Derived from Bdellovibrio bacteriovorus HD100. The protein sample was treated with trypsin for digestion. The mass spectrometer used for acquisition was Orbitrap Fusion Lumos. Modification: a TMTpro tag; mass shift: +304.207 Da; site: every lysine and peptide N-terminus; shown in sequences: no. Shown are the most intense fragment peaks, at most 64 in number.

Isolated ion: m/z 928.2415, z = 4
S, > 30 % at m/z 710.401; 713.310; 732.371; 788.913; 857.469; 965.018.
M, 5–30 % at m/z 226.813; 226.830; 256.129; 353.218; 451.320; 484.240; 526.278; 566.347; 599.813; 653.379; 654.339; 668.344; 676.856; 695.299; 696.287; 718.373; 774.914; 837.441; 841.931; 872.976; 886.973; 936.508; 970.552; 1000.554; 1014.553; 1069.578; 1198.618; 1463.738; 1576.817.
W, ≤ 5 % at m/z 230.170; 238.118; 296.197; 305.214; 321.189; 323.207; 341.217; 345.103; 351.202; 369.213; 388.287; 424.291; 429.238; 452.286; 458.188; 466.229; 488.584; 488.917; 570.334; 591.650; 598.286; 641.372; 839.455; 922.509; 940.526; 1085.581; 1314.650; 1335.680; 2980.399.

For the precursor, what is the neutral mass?
With 1.00728 as the proton mass, (m/z − 1.00728) × 4 = 3708.937 Da.

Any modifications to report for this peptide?
No, there is none to report.

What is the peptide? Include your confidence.
GAHALWEEHQIPVVGVPGTIDNDIFGSDK
Est. probability: 99%

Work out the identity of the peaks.
y(1): 451.320
y(2): 566.347
y(3): 653.379
y(4): 710.401
y(5): 857.469
y(5)^2: 429.238
y(6): 970.552
y(7): 1085.581
y(9): 1314.650
y(13)^2: 841.931
b(3): 570.334
b(4): 641.372
b(4)^2: 321.189
b(6): 940.526
b(7): 1069.578
b(8): 1198.618
b(8)^2: 599.813
b(9): 1335.680
b(9)^2: 668.344
b(10): 1463.738
b(10)^2: 732.371
b(10)^3: 488.584
b(11): 1576.817
b(11)^2: 788.913
b(11)^3: 526.278
b(12)^2: 837.441
b(13)^2: 886.973
b(13)^3: 591.650
b(14)^2: 936.508
b(15)^2: 965.018
b(16)^2: 1014.553
y(5)-18: 839.455
internal PGT-18: 238.118
internal PGT: 256.129
internal PVV: 296.197
internal DND: 345.103
internal PVVG: 353.218
internal PGTI: 369.213
internal PVVGV: 452.286
internal IDND: 458.188
internal PGTID: 484.240
internal PGTIDN: 598.286
tag ion: 305.214
b(10)^3 M+1: 488.917

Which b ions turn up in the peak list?
b3, b4, b6, b7, b8, b9, b10, b11, b12, b13, b14, b15 and b16.

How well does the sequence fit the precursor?
The calculated m/z equals 928.2422; accordingly, the error equals -0.8 ppm.

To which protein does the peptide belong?
ATP-dependent 6-phosphofructokinase (pfkA, Q6MI00), residues 115 to 143.

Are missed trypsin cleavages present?
Zero missed sites.